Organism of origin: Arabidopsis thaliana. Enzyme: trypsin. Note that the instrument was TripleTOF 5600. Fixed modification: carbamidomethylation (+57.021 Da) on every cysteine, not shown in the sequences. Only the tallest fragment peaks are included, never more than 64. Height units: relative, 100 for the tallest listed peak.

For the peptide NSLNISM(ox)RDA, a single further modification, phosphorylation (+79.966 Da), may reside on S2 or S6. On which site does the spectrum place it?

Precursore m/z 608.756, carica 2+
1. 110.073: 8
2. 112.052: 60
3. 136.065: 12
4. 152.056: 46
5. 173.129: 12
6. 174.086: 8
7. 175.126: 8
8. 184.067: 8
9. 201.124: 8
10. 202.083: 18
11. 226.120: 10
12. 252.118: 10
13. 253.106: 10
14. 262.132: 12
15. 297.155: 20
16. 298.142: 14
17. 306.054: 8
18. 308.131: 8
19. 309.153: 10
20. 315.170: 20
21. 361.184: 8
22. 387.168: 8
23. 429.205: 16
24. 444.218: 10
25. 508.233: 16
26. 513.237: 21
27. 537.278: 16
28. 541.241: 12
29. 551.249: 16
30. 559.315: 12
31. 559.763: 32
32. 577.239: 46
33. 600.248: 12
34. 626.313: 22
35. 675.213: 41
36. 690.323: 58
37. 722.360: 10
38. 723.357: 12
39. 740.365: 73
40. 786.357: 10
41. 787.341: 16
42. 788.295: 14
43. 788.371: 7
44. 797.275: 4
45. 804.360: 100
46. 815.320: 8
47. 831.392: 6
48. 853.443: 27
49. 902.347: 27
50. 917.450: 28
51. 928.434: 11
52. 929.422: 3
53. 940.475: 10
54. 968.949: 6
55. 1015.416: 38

S6 bears the modification, and the peptide is NSLNIS(ph)M(ox)RDA. The ions y5 at 675.213, y7 at 902.347 and y8 at 1015.416 fit S6 and not S2.

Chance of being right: 99%
Peak annotations: 173.129: int SL-28, 174.086: a2, 201.124: int SL, 202.083: b2, 297.155: b3-18, 298.142: b3-17, 315.170: b3, 361.184: y3, 429.205: b4, 444.218: y4-64, 559.763: prec-98(2+), 577.239: y5-98, 600.248: prec-17(2+), 675.213: y5, 690.323: y6-98, 788.295: y6, 804.360: y7-98, 902.347: y7, 917.450: y8-98, 1015.416: y8